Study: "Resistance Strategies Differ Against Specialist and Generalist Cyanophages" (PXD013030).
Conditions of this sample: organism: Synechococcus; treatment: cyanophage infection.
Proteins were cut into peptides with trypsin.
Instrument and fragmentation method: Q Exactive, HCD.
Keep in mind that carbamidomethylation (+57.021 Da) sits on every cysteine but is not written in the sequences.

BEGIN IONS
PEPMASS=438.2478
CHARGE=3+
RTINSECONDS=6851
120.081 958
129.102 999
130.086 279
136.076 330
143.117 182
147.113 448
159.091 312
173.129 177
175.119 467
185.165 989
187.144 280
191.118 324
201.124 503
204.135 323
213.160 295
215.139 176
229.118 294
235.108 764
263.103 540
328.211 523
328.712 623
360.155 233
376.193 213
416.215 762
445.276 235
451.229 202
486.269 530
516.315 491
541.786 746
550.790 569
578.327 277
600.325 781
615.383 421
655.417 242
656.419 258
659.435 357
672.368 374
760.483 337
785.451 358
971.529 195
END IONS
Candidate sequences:
1. IVEWLKQPGDK - 99%
Mods: none
Elemental formula: C61H97N15O17
Calculated mass: 1311.7187 Da
Error: +2.2 ppm
Matched intensity: 44%
Annotated peaks:
- y1-H2O, 129.102
- y1-NH3, 130.086
- y1, 147.113
- imm(W), 159.091
- a2, 185.165
- b2, 213.160
- y4, 416.215
- y8^2, 486.269
- y9-H2O^2, 541.786
- y9^2, 550.790
- y10^2, 600.325
- y6, 672.368
- y7, 785.451
- y8, 971.529